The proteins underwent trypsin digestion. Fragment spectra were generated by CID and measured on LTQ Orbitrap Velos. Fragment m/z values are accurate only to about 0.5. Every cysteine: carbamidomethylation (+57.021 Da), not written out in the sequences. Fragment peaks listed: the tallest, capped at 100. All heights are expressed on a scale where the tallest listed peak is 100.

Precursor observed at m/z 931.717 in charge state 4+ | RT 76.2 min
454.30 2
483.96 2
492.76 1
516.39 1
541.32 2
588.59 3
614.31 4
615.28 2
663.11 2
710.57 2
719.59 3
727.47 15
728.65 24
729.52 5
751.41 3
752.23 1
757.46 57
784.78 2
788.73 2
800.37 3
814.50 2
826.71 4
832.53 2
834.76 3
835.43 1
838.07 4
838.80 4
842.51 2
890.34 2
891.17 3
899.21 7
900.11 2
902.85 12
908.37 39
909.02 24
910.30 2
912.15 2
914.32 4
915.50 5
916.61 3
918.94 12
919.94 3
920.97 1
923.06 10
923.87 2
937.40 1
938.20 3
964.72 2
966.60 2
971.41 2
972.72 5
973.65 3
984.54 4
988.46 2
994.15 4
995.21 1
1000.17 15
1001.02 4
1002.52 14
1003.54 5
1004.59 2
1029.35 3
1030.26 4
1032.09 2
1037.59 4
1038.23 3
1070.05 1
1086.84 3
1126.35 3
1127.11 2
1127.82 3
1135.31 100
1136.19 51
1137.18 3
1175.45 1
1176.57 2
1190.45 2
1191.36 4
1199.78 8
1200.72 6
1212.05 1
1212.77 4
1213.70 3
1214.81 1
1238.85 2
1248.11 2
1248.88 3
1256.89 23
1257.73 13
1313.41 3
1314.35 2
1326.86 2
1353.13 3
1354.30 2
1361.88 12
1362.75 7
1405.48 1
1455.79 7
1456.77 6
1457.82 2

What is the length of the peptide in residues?
Residue count: 34.

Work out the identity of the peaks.
971.41 [y9]; 972.72 [y17 2+]; 1135.31 [y20 2+ +PNN]; 757.46 [y20 3+]; 1199.78 [y21 2+ +E]; 1256.89 [y22 2+ +N]; 1361.88 [y24 2+ +PI]; 908.37 [y24 3+]; 1000.17 [y27 3+ +STS]; 614.31 [b6]; 727.47 [b7 +I]; 814.50 [b8 +S]; 915.50 [b9 +T]; 1002.52 [b10 +S]; 1212.77 [b12 +PI]; 728.65 [b14 2+ +NE]; 891.17 [b17 2+ +PNN]; 984.54 [b10-H2O]; 916.61 [b9 isotope]; 1003.54 [b10 isotope]; 1213.70 [b12 isotope]

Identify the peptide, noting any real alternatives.
1) TGDKVIISTSPINEPNNFQTNYDGFVKEVPQGSK (99%)

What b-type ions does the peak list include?
b6, b7, b8, b9, b10, b12, b14 and b17.

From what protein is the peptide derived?
Pyruvate kinase (pyk, O51323), residues 83 to 116.